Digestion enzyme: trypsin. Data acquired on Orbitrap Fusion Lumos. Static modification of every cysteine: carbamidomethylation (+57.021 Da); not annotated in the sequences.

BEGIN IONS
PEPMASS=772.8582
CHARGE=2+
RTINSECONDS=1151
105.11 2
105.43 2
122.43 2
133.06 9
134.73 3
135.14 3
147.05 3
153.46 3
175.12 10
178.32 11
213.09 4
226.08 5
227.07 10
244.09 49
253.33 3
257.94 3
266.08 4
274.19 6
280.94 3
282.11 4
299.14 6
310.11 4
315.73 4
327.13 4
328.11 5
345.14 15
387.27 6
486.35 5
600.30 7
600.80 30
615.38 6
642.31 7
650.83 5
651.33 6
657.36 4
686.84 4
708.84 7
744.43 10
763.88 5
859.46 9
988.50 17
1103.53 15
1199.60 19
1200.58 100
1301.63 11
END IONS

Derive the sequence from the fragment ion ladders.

For the precursor at m/z 772.8582 in charge state 2+, the neutral mass is 1543.702 Da.

Start at 19.018 (water plus a proton) and follow the y series from the C-terminus:
y1 175.12: +156.10 = R
y2 274.19: +99.07 = V
y3 387.27: +113.08 = L/I
y4 486.35: +99.08 = V
y5 615.38: +129.03 = E
y6 744.43: +129.05 = E
y7 859.46: +115.03 = perhaps D
y8 988.50: +129.04 = E
y9 1103.53: +115.03 = D
y10 1200.58: +97.05 = P
y11 1301.63: +101.05 = T
Beyond the last y ion, up to the whole peptide (MH+): 243.08 = a gap consistent with D + Q, or E + N

Take a proton (1.007) as the start and read the b series from the N-terminus:
b2 244.09: +243.08 = a gap consistent with D + Q, or E + N, or G + W
b3 345.14: +101.05 = T

Putting the steps together: [243.08 Da]TPDE[115.03 Da]EEVLVR. This is not a full sequence. L = Leu or Ile.

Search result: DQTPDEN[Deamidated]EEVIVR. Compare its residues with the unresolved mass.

243.08 = DQ (calculated 243.086)
115.03 = N[Deamidated] (calculated 115.027)
Peptide mass: 1543.700 Da (calculated).

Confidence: confident
What each peak is: y1 at 175.12; y2 at 274.19; y3 at 387.27; y4 at 486.35; y5 at 615.38; y6 at 744.43; y7 at 859.46; y8 at 988.50; y9 at 1103.53; y10 at 1200.58; y10++ at 600.80; y11 at 1301.63; y11++ at 651.33; b2 at 244.09; b3 at 345.14; y11-H2O++ at 642.31; b2-H2O at 226.08; b2-NH3 at 227.07; b3-H2O at 327.13; b3-NH3 at 328.11; int PD at 213.09